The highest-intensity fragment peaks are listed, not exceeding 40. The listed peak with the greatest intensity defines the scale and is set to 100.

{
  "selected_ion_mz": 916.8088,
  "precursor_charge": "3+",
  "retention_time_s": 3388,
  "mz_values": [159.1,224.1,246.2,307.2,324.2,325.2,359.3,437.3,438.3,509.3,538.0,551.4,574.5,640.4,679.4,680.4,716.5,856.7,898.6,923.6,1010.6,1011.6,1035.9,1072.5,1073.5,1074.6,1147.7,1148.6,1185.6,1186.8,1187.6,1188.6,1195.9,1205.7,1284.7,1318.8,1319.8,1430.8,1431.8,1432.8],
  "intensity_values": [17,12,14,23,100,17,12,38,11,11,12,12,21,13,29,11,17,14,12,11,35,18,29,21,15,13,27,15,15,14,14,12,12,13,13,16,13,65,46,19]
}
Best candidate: WHLNQPGTGTLLPWHSYNTADLVK (confidence 0.90)
Modifications: none
Formula: C127H186N34O35
Error: +8.2 ppm
Bonds covered: 11 of 23
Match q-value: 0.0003
From protein: Large ribosomal subunit protein uL15/eL18 domain-containing protein (Tb05.6E7.1030, Q57U68)
Species: Trypanosoma brucei
Precursor neutral mass: 2747.405 Da
Stretches of unproven order: W1-H2, P6-L11, P13-W14, Y17-D21, V23-K24
What each peak is: 159.1 (immonium W) | 246.2 (y2) | 307.2 (b2-NH3) | 324.2 (b2) | 359.3 (y3) | 437.3 (b3) | 438.3 (b3 M+1) | 551.4 (b4) | 679.4 (b5) | 680.4 (b5 M+1) | 923.6 (y8) | 1010.6 (y9) | 1011.6 (y9 M+1) | 1035.9 (y19^2) | 1147.7 (y10) | 1148.6 (y10 M+1) | 1187.6 (b11-H2O) | 1195.9 (b21^2) | 1205.7 (b11) | 1318.8 (b12) | 1319.8 (b12 M+1) | 1430.8 (y12) | 1431.8 (y12 M+1)

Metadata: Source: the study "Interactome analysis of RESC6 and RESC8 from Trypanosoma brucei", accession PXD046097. Source organism: Trypanosoma brucei. Recorded for this sample: strain: procyclic form 29-13; material: mitochondrial extract; extract: streptavidin pulldown of biotinylated proteins; genotype: RESC6-TurboID, RESC14 RNAi. Enzymatic digestion was performed using trypsin. Data were collected with HCD fragmentation on Orbitrap Fusion Lumos. Low-resolution MS/MS; allow 0.5 m/z on fragment masses.